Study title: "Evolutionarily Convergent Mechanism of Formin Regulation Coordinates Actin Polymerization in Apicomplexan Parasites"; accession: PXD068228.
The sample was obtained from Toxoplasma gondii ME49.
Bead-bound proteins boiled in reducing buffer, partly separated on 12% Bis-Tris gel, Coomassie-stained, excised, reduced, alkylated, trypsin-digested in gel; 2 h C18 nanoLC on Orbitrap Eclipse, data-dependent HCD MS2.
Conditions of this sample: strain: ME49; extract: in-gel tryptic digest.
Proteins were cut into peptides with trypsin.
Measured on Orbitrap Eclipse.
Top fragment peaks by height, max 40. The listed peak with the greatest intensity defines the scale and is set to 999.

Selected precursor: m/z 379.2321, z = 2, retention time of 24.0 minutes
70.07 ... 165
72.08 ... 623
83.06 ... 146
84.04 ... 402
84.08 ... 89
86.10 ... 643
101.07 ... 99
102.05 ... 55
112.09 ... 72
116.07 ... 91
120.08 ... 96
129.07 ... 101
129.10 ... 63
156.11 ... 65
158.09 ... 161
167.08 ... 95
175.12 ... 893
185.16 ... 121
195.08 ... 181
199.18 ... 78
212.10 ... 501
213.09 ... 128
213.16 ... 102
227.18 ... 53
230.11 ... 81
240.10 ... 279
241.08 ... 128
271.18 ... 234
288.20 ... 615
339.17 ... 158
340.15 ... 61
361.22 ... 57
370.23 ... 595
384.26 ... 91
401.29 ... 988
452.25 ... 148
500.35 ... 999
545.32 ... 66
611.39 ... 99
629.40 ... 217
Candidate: AGEIIVR, likely, 75%; alternatively something else, unlikely, 25%
Observed mass: 756.450 Da
Marked peaks: 500.35: y4, 175.12: y1, 86.10: immonium L/I, 72.08: immonium V, 370.23: parent-H2O 2+, 84.04: immonium E-H2O, 240.10: b3-H2O, 629.40: y5, 158.09: y1-NH3, 185.16: int(IV-CO), 213.16: int(IV), 129.07: b2, 101.07: a2, 611.39: y5-H2O, 230.11: a3, 199.18: int(II-CO), 112.09: immonium R-NH3, 102.05: immonium E, 227.18: int(II)